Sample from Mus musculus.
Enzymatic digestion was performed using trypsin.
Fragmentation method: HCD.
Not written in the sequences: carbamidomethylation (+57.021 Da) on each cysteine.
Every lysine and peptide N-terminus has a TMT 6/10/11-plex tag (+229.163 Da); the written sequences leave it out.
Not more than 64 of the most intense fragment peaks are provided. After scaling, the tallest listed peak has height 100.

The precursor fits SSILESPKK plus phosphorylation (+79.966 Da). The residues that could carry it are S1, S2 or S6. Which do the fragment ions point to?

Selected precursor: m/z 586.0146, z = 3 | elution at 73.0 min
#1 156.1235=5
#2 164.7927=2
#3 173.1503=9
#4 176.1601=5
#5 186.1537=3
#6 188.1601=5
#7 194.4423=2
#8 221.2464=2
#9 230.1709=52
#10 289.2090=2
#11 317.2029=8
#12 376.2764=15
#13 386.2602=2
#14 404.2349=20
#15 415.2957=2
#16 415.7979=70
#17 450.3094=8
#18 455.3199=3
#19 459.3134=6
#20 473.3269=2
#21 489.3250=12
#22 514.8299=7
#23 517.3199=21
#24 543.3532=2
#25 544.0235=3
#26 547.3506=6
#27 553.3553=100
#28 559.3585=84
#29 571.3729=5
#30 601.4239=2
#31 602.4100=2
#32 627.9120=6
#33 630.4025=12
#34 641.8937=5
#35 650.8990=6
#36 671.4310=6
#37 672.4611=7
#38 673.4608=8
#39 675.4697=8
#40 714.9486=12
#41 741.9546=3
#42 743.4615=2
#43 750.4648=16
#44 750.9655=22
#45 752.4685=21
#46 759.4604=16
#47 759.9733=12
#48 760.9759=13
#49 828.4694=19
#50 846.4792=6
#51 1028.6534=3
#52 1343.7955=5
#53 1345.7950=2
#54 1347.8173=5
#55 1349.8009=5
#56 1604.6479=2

The ion evidence from b2 at 404.2349, b3 at 517.3199 and b4 at 630.4025 matches a modified S6 and not a modification on S2. Agreement with b2 at 404.2349, b3 at 517.3199 and b4 at 630.4025 is found for S6 but not for S1. With the modification at S6, the peptide reads SSILES(+79.97)PKK.

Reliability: secure, 99%
Peaks accounted for: {"553.3553": "parent-H3PO4+++", "415.7979": "y3++", "230.1709": "tag ion", "517.3199": "b3", "404.2349": "b2", "828.4694": "b6-H3PO4", "376.2764": "y1", "489.3250": "a3", "630.4025": "b4", "450.3094": "y4-H3PO4++", "317.2029": "b1", "514.8299": "y5-H3PO4++", "671.4310": "y8-H3PO4++", "627.9120": "y7-H3PO4++", "571.3729": "y6-H3PO4++", "641.8937": "b8-H3PO4++", "455.3199": "internal PK", "1028.6534": "y5-H3PO4", "602.4100": "a4", "289.2090": "a1"}